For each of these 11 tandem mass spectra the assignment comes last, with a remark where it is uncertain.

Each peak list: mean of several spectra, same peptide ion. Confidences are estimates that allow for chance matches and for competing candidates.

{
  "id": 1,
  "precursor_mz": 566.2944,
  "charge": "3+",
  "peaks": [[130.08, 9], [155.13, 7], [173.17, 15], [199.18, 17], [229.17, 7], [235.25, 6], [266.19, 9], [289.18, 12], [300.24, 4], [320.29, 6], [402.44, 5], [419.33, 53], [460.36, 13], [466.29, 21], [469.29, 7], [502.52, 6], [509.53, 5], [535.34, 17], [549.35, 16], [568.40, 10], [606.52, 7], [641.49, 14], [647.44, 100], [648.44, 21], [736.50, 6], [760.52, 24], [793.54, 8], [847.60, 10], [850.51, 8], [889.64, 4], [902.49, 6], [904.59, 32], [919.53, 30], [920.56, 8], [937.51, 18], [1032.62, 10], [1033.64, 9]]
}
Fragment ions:
419.33,y3 +IMR
647.44,y5 +LD
760.52,y6 +L
847.60,y7 +S
904.59,y8 +G
466.29,b4
793.54,b7 +TPE
850.51,b8 +G
937.51,b9 +S
469.29,b9++
289.18,y2-NH3
402.44,y3-NH3
320.29,b3-H2O
549.35,b5-H2O
919.53,b9-H2O
460.36,b9-H2O++
1032.62,b10-H2O
173.17,a2
648.44,y5 isotope
920.56,b9-H2O isotope
Peptide matches: {"SLHQTPEGSLLDIMR": "99%"}

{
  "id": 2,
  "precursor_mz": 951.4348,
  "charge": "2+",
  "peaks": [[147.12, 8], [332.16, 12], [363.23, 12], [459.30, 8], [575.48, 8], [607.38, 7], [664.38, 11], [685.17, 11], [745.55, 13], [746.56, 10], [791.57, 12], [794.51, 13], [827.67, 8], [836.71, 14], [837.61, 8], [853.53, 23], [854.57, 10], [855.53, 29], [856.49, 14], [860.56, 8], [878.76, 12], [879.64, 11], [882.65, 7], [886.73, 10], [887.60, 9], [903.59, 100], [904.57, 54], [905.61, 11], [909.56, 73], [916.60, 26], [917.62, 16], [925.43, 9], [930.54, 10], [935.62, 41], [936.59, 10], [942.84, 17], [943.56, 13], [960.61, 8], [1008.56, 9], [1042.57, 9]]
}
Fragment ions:
147.12,y1 +K
363.23,y3 +SE
664.38,y5 +WD
860.56,y7 +PV
685.17,y11++
836.71,y14++ +TSD
332.16,b3 +TET
1042.57,b9
827.67,y14-H2O++
Peptide matches: {"TETSDNTHRPVWDSEK": "99%"}

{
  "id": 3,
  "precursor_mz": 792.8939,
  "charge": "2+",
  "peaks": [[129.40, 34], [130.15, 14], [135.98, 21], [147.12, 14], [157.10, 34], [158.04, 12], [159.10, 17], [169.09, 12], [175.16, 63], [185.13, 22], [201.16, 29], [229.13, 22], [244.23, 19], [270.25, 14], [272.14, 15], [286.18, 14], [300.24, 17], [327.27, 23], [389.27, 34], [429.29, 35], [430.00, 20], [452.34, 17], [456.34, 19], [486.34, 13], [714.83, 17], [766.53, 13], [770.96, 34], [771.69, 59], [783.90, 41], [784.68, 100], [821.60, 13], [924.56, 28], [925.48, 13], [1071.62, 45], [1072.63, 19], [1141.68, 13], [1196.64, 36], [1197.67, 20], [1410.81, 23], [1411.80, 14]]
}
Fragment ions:
175.16,y1 +R
389.27,y3 +VD
821.60,y7
714.83,y12++
456.34,b7++
1196.64,b10 +GLD
1410.81,b12 +VD
157.10,y1-H2O
272.14,y2-H2O
486.34,y4-H2O
286.18,b2-H2O
129.40,a1
783.90,precursor-H2O++
1197.67,b10 isotope
1411.80,b12 isotope
Peptide matches: {"RFFPSEFGLDVDR": "90%"}

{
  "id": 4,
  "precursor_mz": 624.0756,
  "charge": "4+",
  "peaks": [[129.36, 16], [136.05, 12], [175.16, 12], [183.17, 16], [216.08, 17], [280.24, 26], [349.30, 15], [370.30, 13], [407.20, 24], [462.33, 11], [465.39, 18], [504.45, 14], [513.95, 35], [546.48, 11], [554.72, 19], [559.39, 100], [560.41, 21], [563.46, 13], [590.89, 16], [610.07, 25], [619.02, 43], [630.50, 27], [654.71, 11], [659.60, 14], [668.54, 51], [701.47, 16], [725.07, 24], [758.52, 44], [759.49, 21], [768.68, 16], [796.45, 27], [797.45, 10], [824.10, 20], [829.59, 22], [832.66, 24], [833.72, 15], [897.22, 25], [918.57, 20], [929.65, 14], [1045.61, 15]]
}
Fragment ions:
175.16,y1 +R
349.30,y3 +SS
462.33,y4 +I
559.39,y5 +P
280.24,y5++
630.50,y6 +A
701.47,y7 +A
758.52,y8 +G
829.59,y9 +A
1045.61,y11 +SE
796.45,b8
504.45,b10++ +PN
619.02,b12++ +TQ
668.54,b13++ +V
725.07,b14++ +L
768.68,b15++ +S
897.22,b18++ +EAG
610.07,b12-H2O++
659.60,b13-H2O++
824.10,b16-H2O++
560.41,y5 isotope
759.49,y8 isotope
797.45,b8 isotope
Peptide matches: {"RHISTGGSPNTQVLSEAGAAPISSR": "99%"}

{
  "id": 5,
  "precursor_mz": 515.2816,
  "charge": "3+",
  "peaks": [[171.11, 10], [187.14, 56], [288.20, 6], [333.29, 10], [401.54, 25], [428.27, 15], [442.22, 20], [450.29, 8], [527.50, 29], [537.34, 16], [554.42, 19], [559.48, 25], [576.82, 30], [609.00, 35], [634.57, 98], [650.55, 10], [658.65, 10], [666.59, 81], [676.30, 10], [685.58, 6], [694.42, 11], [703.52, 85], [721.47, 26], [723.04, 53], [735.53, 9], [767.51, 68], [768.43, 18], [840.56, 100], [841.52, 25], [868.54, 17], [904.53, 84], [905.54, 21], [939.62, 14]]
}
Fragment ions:
767.51,y7
904.53,y8 +H
559.48,y10++ +NV
609.00,y11++ +V
666.59,y12++ +D
723.04,y13++ +L
333.29,y3-H2O
768.43,y7 isotope
905.54,y8 isotope
Peptide matches: {"VLDVNVHGVFLGM(+15.99)K": "90%"}

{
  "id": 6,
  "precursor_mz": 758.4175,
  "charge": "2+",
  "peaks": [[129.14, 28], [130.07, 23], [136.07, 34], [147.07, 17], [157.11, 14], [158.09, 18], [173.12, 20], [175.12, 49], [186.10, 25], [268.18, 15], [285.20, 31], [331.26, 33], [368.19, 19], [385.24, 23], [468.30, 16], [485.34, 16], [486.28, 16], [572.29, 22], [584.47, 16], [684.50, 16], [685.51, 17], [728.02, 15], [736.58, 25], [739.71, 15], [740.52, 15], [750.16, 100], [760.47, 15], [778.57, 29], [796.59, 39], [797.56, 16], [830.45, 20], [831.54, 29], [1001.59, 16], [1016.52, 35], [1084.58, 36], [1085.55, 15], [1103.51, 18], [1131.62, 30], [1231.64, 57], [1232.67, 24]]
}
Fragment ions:
175.12,y1 +R
684.50,y6
831.54,y7 +F
157.11,y1-H2O
158.09,y1-NH3
368.19,b3-NH3
129.14,a1
385.24,b3 or y3
1131.62,y10 or b10
Peptide matches: {"RVEEGNFVTVPLR": "90%"}

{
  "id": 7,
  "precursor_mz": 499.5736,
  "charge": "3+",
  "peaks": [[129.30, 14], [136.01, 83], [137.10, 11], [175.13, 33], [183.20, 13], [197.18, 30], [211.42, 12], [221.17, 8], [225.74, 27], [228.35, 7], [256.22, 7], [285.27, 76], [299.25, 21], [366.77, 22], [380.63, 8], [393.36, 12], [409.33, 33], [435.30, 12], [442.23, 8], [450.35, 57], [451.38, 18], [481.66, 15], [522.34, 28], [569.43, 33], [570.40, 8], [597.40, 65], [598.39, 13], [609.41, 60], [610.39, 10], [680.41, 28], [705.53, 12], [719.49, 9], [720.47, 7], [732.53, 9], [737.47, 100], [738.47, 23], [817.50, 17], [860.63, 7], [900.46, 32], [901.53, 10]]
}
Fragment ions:
175.13,y1 +R
435.30,y3 +ME
522.34,y4 +S
609.41,y5 +S
680.41,y6 +A
737.47,y7 +G
900.46,y8 +Y
256.22,b2 +RV
393.36,b3 +H
197.18,b3++
450.35,b4 +G
225.74,b4++
299.25,b5++ +F
380.63,b6++ +Y
817.50,b7 +G
409.33,b7++
228.35,a2
569.43,a5
860.63,a8
597.40,b5 or b11++
136.01,Y immonium
451.38,b4 isotope
610.39,y5 isotope
738.47,y7 isotope
901.53,y8 isotope
Peptide matches: {"RVHGFYGASSMER": "99%"}

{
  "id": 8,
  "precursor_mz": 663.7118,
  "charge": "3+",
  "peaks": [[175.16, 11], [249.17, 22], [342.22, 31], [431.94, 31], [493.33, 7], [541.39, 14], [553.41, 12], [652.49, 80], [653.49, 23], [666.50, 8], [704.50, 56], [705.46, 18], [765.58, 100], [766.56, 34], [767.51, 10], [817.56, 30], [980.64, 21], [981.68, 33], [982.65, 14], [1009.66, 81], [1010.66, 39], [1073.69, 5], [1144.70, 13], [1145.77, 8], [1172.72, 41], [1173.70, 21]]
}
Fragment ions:
541.39,y5
704.50,y6 +Y
817.56,y7 +L
980.64,y8 +Y
652.49,b6
765.58,b7 +L
431.94,b8++ +P
1009.66,b9 +F
1172.72,b10 +Y
1144.70,a10
653.49,b6 isotope
705.46,y6 isotope
766.56,b7 isotope
1010.66,b9 isotope
1173.70,b10 isotope
Peptide matches: {"VLARPDLPFYLYTVPPK": "90%"}

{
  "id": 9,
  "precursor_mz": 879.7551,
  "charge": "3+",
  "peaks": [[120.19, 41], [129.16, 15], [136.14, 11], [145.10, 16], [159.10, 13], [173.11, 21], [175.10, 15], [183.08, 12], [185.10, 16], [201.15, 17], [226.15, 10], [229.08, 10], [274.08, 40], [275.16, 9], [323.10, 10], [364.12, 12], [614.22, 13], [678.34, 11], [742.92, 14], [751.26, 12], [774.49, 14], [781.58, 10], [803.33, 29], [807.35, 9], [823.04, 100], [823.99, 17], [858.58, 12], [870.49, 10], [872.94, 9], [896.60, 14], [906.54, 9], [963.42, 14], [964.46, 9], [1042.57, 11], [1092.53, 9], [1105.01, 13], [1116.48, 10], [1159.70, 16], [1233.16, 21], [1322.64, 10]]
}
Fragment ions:
175.10,y1 +R
226.15,y3++ +FE
678.34,y5 +NL
807.35,y6 +E
906.54,y7 +V
963.42,y8 +G
1092.53,y9 +E
1322.64,y11 +TE
774.49,y13++ +PK
823.04,y14++ +P
896.60,y15++ +F
1042.57,y17++ +EY
1116.48,y18++ +F
1159.70,y19++ +S
1233.16,y20++ +F
173.11,b2 +TA
145.10,a2
120.19,F immonium
136.14,Y immonium
964.46,y8 isotope
Peptide matches: {"TAFSFEYFPPKTEEGVENLFER": "99%"}

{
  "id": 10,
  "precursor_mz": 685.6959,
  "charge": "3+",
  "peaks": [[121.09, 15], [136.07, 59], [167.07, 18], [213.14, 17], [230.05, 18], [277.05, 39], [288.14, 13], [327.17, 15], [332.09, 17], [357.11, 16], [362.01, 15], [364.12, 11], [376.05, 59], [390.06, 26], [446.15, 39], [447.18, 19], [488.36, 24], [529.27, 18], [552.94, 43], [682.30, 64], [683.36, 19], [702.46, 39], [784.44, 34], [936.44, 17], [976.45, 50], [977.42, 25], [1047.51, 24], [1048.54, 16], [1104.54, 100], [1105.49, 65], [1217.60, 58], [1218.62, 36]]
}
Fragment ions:
288.14,y2 +IR
446.15,y4 +SA
682.30,y6 +HV
976.45,y8 +FF
1047.51,y9 +A
1104.54,y10 +G
552.94,y10++
1217.60,y11 +L
702.46,y13++ +SV
376.05,b3 +VM(+15.99)E
230.05,b2-NH3
136.07,Y immonium
683.36,y6 isotope
977.42,y8 isotope
1048.54,y9 isotope
1105.49,y10 isotope
1218.62,y11 isotope
Peptide matches: {"VM(+15.99)ELYSVLGAFFHVSAIR": "99%"}

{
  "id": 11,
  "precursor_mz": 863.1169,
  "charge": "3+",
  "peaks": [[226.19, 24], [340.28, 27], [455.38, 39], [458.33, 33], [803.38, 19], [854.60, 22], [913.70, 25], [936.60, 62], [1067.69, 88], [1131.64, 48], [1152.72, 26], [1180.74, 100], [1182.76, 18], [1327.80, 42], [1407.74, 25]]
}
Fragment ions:
1131.64,y11
1407.74,y13 +FE
1067.69,b11
1180.74,b12 +L
1327.80,b13 +F
340.28,y3-H2O
936.60,b10-H2O
913.70,b18-H2O++
455.38,a5
1152.72,a12
Peptide matches: {"RGVAVPADSTLLFEGNESSSIVPNK": "60%"}

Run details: Organism of origin: Zea mays. The data were collected using HCD fragmentation. Fragment m/z values are accurate only to about 0.5.